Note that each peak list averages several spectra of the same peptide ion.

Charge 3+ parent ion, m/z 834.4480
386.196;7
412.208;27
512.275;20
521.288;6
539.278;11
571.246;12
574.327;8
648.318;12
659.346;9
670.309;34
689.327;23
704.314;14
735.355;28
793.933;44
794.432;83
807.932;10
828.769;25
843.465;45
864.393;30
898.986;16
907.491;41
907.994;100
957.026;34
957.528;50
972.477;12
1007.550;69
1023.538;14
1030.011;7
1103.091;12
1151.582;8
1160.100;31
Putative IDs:
  IADGMTVQVGIVNLLLETHGGAHR (high)
Matched intensity: 63%
Order not shown by the fragments: I1-M5, I11-V12, N13-L16, T18-R24
Fragment assignments: 735.355 is y7 | 864.393 is y8 | 659.346 is y12²⁺ | 793.933 is y15²⁺ | 843.465 is y16²⁺ | 907.491 is y17²⁺ | 957.026 is y18²⁺ | 1007.550 is y19²⁺ | 972.477 is b10 | 898.986 is y17-NH3²⁺ | 571.246 is b6-H2O | 670.309 is b7-H2O | 828.769 is precursor-NH3³⁺ | 794.432 is y15²⁺ iso1 | 957.528 is y18²⁺ iso1

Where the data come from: Taxonomy: Zea mays. These are CID spectra.